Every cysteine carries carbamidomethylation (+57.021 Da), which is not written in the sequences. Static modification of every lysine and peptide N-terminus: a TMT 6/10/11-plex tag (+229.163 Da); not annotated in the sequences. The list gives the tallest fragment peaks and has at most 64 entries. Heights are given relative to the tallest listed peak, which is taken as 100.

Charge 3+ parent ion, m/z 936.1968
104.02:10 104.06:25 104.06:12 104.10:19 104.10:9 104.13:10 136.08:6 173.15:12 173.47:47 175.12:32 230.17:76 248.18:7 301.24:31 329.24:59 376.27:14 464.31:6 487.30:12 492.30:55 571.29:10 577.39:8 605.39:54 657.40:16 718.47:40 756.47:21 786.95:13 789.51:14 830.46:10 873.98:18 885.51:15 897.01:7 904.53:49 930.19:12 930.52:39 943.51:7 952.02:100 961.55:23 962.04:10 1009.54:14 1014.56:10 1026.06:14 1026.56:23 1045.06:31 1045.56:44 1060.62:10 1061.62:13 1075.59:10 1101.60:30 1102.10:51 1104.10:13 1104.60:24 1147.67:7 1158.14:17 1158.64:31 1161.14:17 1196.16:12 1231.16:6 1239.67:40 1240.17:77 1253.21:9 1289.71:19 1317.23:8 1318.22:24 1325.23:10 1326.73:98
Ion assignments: y1+ 175.12 | y4+ 487.30 | y6+ 657.40 | y7+ 756.47 | y8+ 885.51 | y9+ 1014.56 | y12++ 786.95 | y13++ 830.46 | y14++ 873.98 | y16++ 952.02 | y17++ 1009.54 | y18++ 1045.06 | y19++ 1101.60 | y20++ 1158.14 | y21++ 1239.67 | b1+ 329.24 | b2+ 492.30 | b3+ 605.39 | b4+ 718.47 | b5+ 789.51 | b6+ 904.53 | b7+ 961.55 | b8+ 1060.62 | b13++ 897.01 | b15++ 1026.06 | b16++ 1075.59 | b17++ 1104.10 | b19++ 1196.16 | y16-NH3++ 943.51 | y21-NH3++ 1231.16 | a1+ 301.24 | a2+ 464.31 | a3+ 577.39 | prec-H2O+++ 930.19 | prec-NH3+++ 930.52 | immonium Y 136.08 | whole tag 230.17 | b15++ M+1 1026.56 | y18++ M+1 1045.56 | y19++ M+1 1102.10 | b17++ M+1 1104.60 | y20++ M+1 1158.64 | y21++ M+1 1240.17
Plausible peptides:
#1 VYIIADGVSSSNKEEVGIALQR, probability 0.99
Modifications: only the fixed ones
Molecular formula: C118[13C]8H210N30[15N]2O39
Calculated mass: 2805.5642 Da
Explained intensity: 75%
Cleavages seen: 18 of 21
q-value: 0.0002
Protein: Isochorismatase-like domain-containing protein (CTHT_0024050, G0S546)
Position in protein: 137-158
Observed mass: 2805.569 Da
Order taken from the database: S11-K13, L20-Q21

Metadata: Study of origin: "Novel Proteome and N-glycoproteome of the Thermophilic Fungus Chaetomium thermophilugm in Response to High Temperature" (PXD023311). This sample is of Thermochaetoides thermophila origin. Conditions of this sample: strain: CGMCC 3.17990; material: mycelium; medium: CCM medium; time: 3 days growth; temperature: 30, 50 and 55 °C mixed in one TMT set; fraction: 9. The protein sample was treated with trypsin for digestion. The instrument was Q Exactive Plus, and the fragmentation method was HCD.